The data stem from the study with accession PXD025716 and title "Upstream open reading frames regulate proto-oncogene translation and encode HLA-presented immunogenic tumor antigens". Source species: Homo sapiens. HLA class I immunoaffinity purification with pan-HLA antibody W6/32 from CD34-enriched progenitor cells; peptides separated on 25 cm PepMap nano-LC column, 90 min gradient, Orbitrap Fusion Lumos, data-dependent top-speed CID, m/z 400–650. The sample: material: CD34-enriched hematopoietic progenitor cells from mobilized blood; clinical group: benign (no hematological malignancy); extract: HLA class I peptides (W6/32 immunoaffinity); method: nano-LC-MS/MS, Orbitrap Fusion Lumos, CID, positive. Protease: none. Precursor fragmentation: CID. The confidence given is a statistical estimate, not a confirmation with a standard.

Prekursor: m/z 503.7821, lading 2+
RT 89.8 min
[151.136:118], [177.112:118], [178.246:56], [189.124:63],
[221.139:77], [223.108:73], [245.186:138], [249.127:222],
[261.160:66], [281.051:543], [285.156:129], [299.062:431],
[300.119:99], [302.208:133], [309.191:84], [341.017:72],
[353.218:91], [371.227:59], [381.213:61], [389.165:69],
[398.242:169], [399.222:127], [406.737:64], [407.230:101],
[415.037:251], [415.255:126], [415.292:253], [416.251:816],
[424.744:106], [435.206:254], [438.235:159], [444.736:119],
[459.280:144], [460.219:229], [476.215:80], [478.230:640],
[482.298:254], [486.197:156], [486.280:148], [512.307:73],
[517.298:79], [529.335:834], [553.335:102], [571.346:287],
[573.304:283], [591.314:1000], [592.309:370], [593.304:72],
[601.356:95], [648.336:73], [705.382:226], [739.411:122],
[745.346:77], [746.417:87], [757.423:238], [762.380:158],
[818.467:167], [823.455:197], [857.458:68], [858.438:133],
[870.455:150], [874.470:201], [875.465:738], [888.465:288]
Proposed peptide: SYGGLLGNLL
Reliability: 0.98
Mods: none; Calculated monoisotopic mass: 1005.5495 Da; Precursor error: +0.1 ppm; Share of listed intensity explained: 44%; Order taken from the database: S1-L5
Matched peaks: 223.108 -> a2; 245.186 -> y2; 285.156 -> int LGN; 398.242 -> y4-H2O; 399.222 -> y4-NH3; 416.251 -> y4; 460.219 -> b5-H2O; 478.230 -> b5; 512.307 -> y5-NH3; 529.335 -> y5; 573.304 -> b6-H2O; 591.314 -> b6; 648.336 -> b7; 745.346 -> b8-NH3; 762.380 -> b8; 857.458 -> b9-H2O; 858.438 -> b9-NH3; 875.465 -> b9
Another precursor seems to contribute: TLATIAWMV (2+, m/z 503.28): 249.127 -> y2; 435.206 -> y3; 571.346 -> b6; 757.423 -> b7; 888.465 -> b8